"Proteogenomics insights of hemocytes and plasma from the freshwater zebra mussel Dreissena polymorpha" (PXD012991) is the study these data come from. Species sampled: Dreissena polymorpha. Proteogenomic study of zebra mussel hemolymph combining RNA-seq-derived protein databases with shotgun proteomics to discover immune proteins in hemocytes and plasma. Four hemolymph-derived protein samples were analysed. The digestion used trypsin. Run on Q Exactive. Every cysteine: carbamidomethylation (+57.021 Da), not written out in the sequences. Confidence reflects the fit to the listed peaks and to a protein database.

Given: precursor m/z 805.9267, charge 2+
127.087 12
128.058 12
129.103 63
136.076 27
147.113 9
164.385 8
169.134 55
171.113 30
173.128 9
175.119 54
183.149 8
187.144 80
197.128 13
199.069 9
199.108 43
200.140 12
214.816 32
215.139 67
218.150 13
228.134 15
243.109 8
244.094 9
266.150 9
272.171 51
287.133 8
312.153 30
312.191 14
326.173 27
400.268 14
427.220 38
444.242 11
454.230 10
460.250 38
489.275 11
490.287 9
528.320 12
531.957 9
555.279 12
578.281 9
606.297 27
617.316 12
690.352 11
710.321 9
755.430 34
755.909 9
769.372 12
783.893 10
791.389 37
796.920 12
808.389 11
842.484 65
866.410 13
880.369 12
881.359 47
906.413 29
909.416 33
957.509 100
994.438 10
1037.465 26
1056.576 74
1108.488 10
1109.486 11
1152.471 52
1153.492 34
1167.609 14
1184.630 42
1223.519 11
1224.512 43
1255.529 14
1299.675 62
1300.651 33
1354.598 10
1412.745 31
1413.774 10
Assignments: 175.119 [y1+ +R]; 272.171 [y2+ +P]; 400.268 [y3+ +K]; 528.320 [y4+ +Q]; 842.484 [y8+]; 957.509 [y9+ +D]; 1056.576 [y10+ +V]; 1184.630 [y11+ +Q]; 1299.675 [y12+ +D]; 1412.745 [y13+ +L]; 199.108 [b2+ +TP]; 312.191 [b3+ +L]; 427.220 [b4+ +D]; 555.279 [b5+ +Q]; 769.372 [b7+ +VD]; 1167.609 [y11-NH3+]; 171.113 [a2+]; 796.920 [precursor-H2O++]; 228.134 [int. GAV]; 326.173 [int. PLD]; 454.230 [int. PLDQ]
Interpretation: TPLDQVDSGAVQKPR - 99%
Modifications: none | Calculated monoisotopic mass: 1609.8424 Da | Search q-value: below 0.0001 | Source protein: Chromo domain-containing protein (DPMN_174104, A0A9D4IIA1) | Position in protein: 176-190 | Neutral mass: 1609.839 Da | Stretches of unproven order: T1-P2, S8-V11